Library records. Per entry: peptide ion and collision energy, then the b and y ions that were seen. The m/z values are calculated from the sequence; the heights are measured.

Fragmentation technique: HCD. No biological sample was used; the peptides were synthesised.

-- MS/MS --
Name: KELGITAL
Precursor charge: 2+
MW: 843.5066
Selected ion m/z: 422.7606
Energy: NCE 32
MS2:
132.102,100 <y1+>
203.139,44 <y2+>
541.334,40 <b5+>
428.250,32 <b4+>
642.382,28 <b6+>
713.419,23 <b7+>
371.229,15 <b3+>
258.145,13 <b2+>
304.187,5 <y3+>
321.695,3 <b6++>

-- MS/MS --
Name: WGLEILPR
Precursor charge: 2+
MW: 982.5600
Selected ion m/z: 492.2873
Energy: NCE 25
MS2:
498.340,100 <y4+>
627.382,85 <y5+>
797.488,81 <y7+>
385.256,70 <y3+>
244.108,63 <b2+>
272.172,51 <y2+>
740.466,46 <y6+>
357.192,19 <b3+>
486.235,18 <b4+>
370.737,10 <y6++>
599.319,7 <b5+>
175.119,4 <y1+>
712.403,3 <b6+>

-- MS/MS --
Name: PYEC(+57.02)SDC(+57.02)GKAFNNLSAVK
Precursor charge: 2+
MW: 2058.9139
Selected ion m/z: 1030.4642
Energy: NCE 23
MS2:
957.411,100 <b17++>
963.526,92 <y9+>
900.406,87 <y16++>
752.256,77 <b6+>
1097.403,73 <b9+>
404.250,65 <y4+>
907.877,55 <b16++>
981.938,54 <y17++>
835.885,51 <y15++>
1308.673,46 <y12+>
390.166,33 <b3+>
1148.642,31 <y11+>
1656.678,30 <b14+>
1168.440,28 <b10+>
745.420,27 <y7+>
1510.732,27 <y14+>
517.334,25 <y5+>
1423.700,24 <y13+>
892.489,23 <y8+>
912.286,23 <b7+>
1315.508,23 <b11+>
550.197,21 <b4+>
246.181,19 <y2+>

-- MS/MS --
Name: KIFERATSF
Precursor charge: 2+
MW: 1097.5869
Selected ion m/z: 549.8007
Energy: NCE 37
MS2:
857.415,100 <y7+>
970.499,46 <y8+>
710.347,22 <y6+>
166.086,11 <y1+>
581.304,8 <y5+>
253.118,6 <y2+>
242.186,4 <b2+>
846.483,1 <b7+>

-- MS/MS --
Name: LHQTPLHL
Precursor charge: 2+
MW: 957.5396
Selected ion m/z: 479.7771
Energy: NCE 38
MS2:
251.150,100 <b2+>
269.161,79 <y2+>
577.309,28 <b5+>
479.298,23 <y4+>
132.102,20 <y1+>
480.257,17 <b4+>
379.209,16 <b3+>
690.393,11 <b6+>
423.235,10 <y7++>
382.245,7 <y3+>
580.345,7 <y5+>
708.404,4 <y6+>